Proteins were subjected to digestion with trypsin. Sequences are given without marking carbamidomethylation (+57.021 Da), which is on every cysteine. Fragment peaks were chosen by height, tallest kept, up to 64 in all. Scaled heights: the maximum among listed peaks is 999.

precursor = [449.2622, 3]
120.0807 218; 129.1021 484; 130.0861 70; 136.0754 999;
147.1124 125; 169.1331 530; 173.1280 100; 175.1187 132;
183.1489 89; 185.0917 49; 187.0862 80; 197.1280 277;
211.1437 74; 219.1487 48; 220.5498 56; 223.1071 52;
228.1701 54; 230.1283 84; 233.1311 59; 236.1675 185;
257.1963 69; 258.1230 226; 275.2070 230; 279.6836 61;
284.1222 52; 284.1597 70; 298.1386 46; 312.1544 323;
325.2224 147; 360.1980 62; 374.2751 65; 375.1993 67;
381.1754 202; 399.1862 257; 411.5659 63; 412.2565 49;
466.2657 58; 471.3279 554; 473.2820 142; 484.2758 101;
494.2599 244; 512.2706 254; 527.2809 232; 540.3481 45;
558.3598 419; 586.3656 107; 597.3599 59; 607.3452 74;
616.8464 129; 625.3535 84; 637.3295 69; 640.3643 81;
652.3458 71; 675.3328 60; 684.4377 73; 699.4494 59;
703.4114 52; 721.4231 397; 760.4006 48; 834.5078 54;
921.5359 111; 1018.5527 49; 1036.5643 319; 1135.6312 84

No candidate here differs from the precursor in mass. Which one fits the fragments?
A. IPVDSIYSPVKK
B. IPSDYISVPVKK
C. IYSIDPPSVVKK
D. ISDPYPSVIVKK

Chosen: A (IPVDSIYSPVKK).

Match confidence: 99%
Ion assignments: y1 (147.1124) | y2 (275.2070) | y3 (374.2751) | y4 (471.3279) | y4²⁺ (236.1675) | y5 (558.3598) | y5²⁺ (279.6836) | y6 (721.4231) | y7 (834.5078) | y8 (921.5359) | y9 (1036.5643) | y10 (1135.6312) | y11²⁺ (616.8464) | y11³⁺ (411.5659) | b2 (211.1437) | b5 (512.2706) | b6 (625.3535) | y1-H2O (129.1021) | y1-NH3 (130.0861) | y2-H2O (257.1963) | y5-H2O (540.3481) | y6-H2O (703.4114) | y9-H2O (1018.5527) | b5-H2O (494.2599) | b6-H2O (607.3452) | a2 (183.1489) | a5 (484.2758) | a6 (597.3599) | int. PV-CO (169.1331) | int. SP (185.0917) | int. PV (197.1280) | int. VK (228.1701) | int. SPV (284.1597) | int. PVD (312.1544) | int. PVK (325.2224) | int. PVDS (399.1862) | int. SPVK (412.2565) | int. PVDSIY (675.3328) | imm Y (136.0754)